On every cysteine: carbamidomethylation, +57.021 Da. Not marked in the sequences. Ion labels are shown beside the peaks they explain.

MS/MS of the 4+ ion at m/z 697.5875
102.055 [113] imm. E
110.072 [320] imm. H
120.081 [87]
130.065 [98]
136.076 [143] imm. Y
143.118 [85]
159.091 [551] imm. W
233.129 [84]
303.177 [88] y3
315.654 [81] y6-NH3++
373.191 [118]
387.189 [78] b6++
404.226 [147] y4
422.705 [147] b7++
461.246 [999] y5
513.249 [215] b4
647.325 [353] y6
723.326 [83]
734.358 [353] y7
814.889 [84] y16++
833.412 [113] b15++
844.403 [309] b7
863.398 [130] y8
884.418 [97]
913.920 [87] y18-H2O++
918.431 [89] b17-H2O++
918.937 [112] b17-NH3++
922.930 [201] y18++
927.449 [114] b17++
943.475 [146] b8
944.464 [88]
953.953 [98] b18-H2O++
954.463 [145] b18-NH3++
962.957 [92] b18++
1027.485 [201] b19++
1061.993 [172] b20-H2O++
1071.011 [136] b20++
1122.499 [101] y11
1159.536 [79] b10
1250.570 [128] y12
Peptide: NNRQPYAVSELAGHQTSAESWGTGRA
Reliability: firm
Other contenders: none in contention
Precursor mass error: +3.2 ppm | Bond coverage: 14 of 25 | From protein: Large ribosomal subunit protein uL4 (RPL4, P36578) | Neutral mass: 2786.321 Da

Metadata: The biological material was derived from Homo sapiens. The sample: material: cultured cells; method: SILAC triplex (light, medium, heavy), Q Exactive HCD DDA; mixed cell types: embryonic stem cells, embryonic stem cell-derived MSC, bone marrow-derived MSC; extract: cytosolic protein fraction; fraction: 7. The spectra were recorded with HCD fragmentation.